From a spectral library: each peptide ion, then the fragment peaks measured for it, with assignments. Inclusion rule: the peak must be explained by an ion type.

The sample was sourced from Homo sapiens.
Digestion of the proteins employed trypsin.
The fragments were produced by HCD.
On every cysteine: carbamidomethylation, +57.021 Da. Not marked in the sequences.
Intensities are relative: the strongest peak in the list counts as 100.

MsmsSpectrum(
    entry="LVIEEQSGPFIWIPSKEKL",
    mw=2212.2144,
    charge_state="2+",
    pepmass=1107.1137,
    mz=[101.071,120.081,185.164,213.159,215.139,216.134,241.081,243.133,258.108,259.091,260.196,313.186,326.243,342.202,369.139,372.176,387.151,389.240,427.290,442.229,455.286,471.244,500.232,517.335,570.324,584.330,604.367,683.410,701.418,712.388,799.414,814.502,856.441,944.492,1000.584,1001.033,1100.560,1113.675,1213.644,1357.787,1399.727,1414.808,1501.838,1512.813,1612.871,1629.894,1758.933,1887.983],
    height=[3,4,15,29,4,2,2,12,4,3,7,11,9,4,3,9,3,4,3,16,7,5,4,5,20,5,4,8,100,4,5,16,3,3,14,4,5,3,5,8,3,9,10,3,3,3,4,2],
    label=["immonium Q","immonium F","a2","b2","internal IE-CO","internal SK","internal EE-H2O","internal IE","internal EQ","internal EE","y2","internal PSK","b3","internal VIE","internal EEQ-H2O","internal IEE","internal EEQ","y3","a4","internal PSKE","b4","internal VIEE","internal IEEQ","y4","internal PSKEK","b5","y5","y6-H2O","y6","b6","b7","y7","b8","y16²⁺","y8","y17²⁺","b10","y9","b11","y11","b12","y12","y13","b13","y14-NH3","y14","y15","y16"]
)
Confidence: 0.99

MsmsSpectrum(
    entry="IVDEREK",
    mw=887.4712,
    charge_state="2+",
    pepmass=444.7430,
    mz=[102.055,129.102,130.086,147.113,185.165,187.108,213.159,215.103,245.076,258.145,276.157,432.256,561.299,658.315,676.326],
    height=[5,19,6,9,66,4,11,3,3,2,3,21,15,2,100],
    label=["immonium E","y1-H2O","y1-NH3","y1","a2","internal VD-CO","b2","internal VD","internal DE","y2-H2O","y2","y3","y4","y5-H2O","y5"]
)
Confidence: 0.99